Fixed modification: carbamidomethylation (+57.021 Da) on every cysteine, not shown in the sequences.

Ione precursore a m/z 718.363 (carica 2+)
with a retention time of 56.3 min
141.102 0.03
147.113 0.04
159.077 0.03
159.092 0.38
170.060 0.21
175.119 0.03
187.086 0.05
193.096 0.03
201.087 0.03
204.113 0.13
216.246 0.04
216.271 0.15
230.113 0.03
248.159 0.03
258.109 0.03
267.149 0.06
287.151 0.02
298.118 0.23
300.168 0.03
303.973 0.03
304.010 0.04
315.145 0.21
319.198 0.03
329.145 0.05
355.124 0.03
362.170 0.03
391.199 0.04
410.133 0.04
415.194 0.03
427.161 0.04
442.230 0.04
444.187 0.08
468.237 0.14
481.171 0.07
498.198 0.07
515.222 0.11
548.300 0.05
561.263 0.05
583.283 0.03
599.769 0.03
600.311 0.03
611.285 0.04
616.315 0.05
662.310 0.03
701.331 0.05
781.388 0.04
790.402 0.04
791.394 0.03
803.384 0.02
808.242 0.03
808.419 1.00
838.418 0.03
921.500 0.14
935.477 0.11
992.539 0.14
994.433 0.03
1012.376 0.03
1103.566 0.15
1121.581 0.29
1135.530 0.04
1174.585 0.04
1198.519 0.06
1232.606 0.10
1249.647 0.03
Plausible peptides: {"WQEAIPYTQATK": 0.99}
Modified residues: none
Chemical formula: C66H98N16O20
Matched intensity: 67%
Bonds covered: 9 of 11
Protein match: Heme oxygenase 1 (HMOX1, Q5E9F2)
Protein's organism: Bos taurus
Precursor neutral mass: 1434.711 Da
Labelled peaks: {"y7": 808.42, "Imm-W": 159.09, "y10": 1121.58, "b2-NH3": 298.12, "b2": 315.15, "y10-H2O": 1103.57, "y9": 992.54, "y8": 921.50, "b4": 515.22, "y11-NH3": 1232.61, "b3": 444.19, "b4-NH3": 498.20, "internal QEA": 329.15, "y5": 548.30, "y11-H2O++": 616.32, "internal PYTQA": 561.26, "b3-NH3": 427.16, "y1": 147.11, "y7-H2O": 790.40, "b5-NH3": 611.29, "internal QEAI": 442.23, "internal PYTQAT": 662.31, "y2": 248.16, "internal QE": 258.11, "internal TQ": 230.11, "y3": 319.20, "y7-NH3": 791.39, "internal EA": 201.09, "y11": 1249.65, "internal PYT": 362.17, "a2": 287.15}

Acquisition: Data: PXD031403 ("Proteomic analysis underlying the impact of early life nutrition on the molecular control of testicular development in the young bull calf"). Taxonomy: Bos taurus. Sample conditions: material: testes parenchyma. Digestion: trypsin. Setup: Q Exactive, HCD.